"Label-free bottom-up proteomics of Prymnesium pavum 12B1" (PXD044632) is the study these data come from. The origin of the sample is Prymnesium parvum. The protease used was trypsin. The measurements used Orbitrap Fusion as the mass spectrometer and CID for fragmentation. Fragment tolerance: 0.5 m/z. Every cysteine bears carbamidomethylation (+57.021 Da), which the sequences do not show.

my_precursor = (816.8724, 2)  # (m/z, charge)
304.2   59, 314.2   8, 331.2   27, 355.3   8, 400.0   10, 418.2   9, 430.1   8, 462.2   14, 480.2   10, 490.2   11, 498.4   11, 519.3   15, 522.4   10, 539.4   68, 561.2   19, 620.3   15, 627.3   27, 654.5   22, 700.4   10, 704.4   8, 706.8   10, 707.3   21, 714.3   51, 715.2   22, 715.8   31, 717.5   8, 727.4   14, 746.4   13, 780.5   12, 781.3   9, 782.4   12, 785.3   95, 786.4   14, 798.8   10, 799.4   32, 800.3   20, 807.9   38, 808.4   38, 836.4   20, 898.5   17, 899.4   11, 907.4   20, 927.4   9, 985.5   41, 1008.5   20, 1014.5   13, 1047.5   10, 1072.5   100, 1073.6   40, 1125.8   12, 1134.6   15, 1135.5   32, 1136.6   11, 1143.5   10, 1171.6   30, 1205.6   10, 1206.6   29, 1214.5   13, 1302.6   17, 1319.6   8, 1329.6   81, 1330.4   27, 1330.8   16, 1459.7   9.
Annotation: [(1072.5, "y(10)"), (785.3, "y(7)"), (1329.6, "b(13)"), (304.2, "y(2)"), (714.3, "y(6)"), (985.5, "y(9)"), (1073.6, "y(10) 13C"), (807.9, "precursor-H2O++"), (715.8, "y(13)++"), (1171.6, "y(11)"), (1330.4, "b(13) 13C"), (331.2, "b(3)"), (627.3, "y(5)"), (715.2, "y(6) 13C"), (561.2, "b(5)"), (898.5, "y(8)"), (1302.6, "y(12)"), (620.3, "a(6)"), (462.2, "b(4)"), (786.4, "y(7) 13C"), (1214.5, "b(12)"), (899.4, "y(8) 13C"), (490.2, "y(4)"), (1143.5, "b(11)"), (314.2, "b(3)-NH3")]
Call: MAQMVSSLASHADER (high, 99%)
Elemental formula: C65H109N21O24S2 | Precursor mass error: -5.7 ppm | Explained intensity: 57% | Bonds covered: 12 of 14 | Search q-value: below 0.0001 | Protein's organism: Prymnesium parvum | Residues the ladder does not order: M1-A2, E14-R15